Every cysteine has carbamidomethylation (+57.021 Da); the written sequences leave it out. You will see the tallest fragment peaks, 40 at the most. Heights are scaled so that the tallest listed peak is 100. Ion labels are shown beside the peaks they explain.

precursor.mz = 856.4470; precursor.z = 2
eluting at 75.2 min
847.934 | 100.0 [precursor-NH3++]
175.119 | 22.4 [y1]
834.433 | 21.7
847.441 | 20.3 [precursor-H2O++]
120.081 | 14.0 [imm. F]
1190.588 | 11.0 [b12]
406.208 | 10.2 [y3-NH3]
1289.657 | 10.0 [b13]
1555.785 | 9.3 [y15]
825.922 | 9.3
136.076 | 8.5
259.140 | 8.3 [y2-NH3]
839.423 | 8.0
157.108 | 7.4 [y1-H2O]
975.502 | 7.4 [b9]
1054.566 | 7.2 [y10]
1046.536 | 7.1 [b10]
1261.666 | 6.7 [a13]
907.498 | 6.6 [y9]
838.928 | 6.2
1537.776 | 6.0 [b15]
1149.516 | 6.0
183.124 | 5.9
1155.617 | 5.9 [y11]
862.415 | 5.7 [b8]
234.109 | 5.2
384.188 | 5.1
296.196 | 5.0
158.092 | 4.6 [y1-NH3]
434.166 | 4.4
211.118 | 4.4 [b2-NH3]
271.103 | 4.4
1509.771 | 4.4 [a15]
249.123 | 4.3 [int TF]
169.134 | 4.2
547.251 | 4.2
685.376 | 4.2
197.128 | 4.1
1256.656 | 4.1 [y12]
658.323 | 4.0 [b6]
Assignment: RANNTTFGLASGVFTR, 99%
Mods: none
Chemical formula: C74H118N24O23
Precursor error: -0.4 ppm
Intensity explained: 73%
Source protein: Aldehyde dehydrogenase 9 family, member A1a, tandem duplicate 2 (LOC127350611, A0A8P4JYZ5)
Organism: Dicentrarchus labrax
Residues whose order the peaks leave open: A2-N4, S11-G12, F14-T15

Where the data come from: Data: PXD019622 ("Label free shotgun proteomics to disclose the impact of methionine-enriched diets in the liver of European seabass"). Taxonomy: Dicentrarchus labrax. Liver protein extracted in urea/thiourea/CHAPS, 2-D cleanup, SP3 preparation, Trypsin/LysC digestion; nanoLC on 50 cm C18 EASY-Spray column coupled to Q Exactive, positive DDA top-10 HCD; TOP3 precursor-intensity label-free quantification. Peptides were produced with trypsin as the protease. Which instrument? Q Exactive.